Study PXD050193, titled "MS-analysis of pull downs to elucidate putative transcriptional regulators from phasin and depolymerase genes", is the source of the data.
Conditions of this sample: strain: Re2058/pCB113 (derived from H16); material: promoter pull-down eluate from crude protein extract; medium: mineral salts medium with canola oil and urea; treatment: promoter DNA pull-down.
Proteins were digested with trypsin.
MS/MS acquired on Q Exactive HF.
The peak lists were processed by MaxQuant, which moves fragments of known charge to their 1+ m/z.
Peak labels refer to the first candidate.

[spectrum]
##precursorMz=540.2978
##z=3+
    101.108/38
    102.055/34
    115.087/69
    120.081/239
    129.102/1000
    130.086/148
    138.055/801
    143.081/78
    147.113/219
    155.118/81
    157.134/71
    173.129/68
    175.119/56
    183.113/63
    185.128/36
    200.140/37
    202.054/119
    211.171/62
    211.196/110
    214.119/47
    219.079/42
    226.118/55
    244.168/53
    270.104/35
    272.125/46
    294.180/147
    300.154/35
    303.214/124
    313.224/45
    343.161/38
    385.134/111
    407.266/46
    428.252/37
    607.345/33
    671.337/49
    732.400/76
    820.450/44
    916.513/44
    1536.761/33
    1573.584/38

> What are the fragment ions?
y1 (147.113), y2 (294.180), y3 (407.266), y5 (607.345), y8 (820.450), b2 (200.140), b3 (313.224), b4 (428.252), b7 (671.337), y1-H2O (129.102), y1-NH3 (130.086), y7-NH3 (732.400), b2-NH3 (183.113), a1 (101.108), int. AAA (214.119), int. AAE (272.125), int. AID (300.154), int. AAAE (343.161), imm E (102.055), imm F (120.081)

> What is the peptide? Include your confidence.
KAIDAGDKAAAAEIFK
Estimated confidence: 0.99

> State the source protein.
Small ribosomal subunit protein bS20 (rpsT, Q0K781), residues 37 to 52.

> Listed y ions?
y1, y2, y3, y5 and y8.

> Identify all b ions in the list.
b2, b3, b4 and b7.